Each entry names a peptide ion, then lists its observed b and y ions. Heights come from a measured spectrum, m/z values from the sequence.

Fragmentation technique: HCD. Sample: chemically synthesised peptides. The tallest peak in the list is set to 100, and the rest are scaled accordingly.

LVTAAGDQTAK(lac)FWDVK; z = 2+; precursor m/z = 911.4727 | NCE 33
147.113	79	y(1)
213.160	94	b(2)
246.181	65	y(2)
314.207	56	b(3)
361.208	48	y(3)
385.245	24	b(4)
547.287	74	y(4)
694.356	100	y(5)
731.372	14	b(13)^2
894.472	65	y(6)
965.509	55	y(7)
1066.557	52	y(8)
1194.615	30	y(9)
1309.642	17	y(10)
1366.664	76	y(11)
1437.701	46	y(12)
1609.786	35	y(14)

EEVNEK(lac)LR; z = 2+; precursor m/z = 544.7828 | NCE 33
175.119	32	y(1)
259.092	30	b(2)
288.203	22	y(2)
358.161	5	b(3)
366.206	3	y(5)^2
415.740	2	y(6)^2
488.319	35	y(3)
617.362	39	y(4)
731.405	100	y(5)
830.473	56	y(6)
959.516	7	y(7)

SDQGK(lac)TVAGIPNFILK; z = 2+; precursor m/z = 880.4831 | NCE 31
147.113	29	y(1)
203.066	6	b(2)
260.197	28	y(2)
331.125	27	b(3)
373.281	2	y(3)
388.146	17	b(4)
588.262	10	b(5)
689.310	5	b(6)
731.445	100	y(6)
750.888	8	b(14)^2
901.551	15	y(8)
972.588	52	y(9)
1029.521	7	b(10)
1071.656	14	y(10)
1172.704	32	y(11)
1240.617	3	b(12)